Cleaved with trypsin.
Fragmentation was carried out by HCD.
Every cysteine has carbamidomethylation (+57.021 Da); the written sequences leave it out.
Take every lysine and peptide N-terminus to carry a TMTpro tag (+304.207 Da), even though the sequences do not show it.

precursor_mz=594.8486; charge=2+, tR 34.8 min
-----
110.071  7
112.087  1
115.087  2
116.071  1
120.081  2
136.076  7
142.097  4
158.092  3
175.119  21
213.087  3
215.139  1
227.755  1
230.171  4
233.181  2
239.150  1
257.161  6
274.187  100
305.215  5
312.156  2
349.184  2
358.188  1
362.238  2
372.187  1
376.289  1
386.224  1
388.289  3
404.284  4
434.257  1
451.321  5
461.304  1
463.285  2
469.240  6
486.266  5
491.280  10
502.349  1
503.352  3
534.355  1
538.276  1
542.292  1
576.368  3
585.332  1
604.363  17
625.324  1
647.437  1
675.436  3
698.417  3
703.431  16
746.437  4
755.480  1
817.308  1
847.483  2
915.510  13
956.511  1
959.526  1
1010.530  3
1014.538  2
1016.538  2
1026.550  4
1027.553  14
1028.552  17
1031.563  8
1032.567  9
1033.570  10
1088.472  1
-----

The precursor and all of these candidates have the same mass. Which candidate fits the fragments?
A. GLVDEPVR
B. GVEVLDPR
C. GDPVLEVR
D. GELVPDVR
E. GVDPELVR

The answer is D, GELVPDVR. b and y ions matched to peaks: 4 for A, 3 for B, 4 for C, 10 for D and 5 for E.

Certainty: 0.99
Peak identities:
| m/z | ion |
|---|---|
| 274.187 | y2 |
| 175.119 | y1 |
| 604.363 | b3 |
| 703.431 | b4 |
| 915.510 | b6 |
| 491.280 | b2 |
| 257.161 | y2-NH3 |
| 469.240 | y4-NH3 |
| 486.266 | y4 |
| 305.215 | tag ion |
| 213.087 | int. PD |
| 675.436 | a4 |
| 158.092 | y1-NH3 |
| 698.417 | y6 |
| 576.368 | a3 |
| 362.238 | b1 |
| 312.156 | int. VPD |
| 463.285 | a2 |
| 585.332 | y5 |
| 372.187 | y3-NH3 |
| 112.087 | immonium R-NH3 |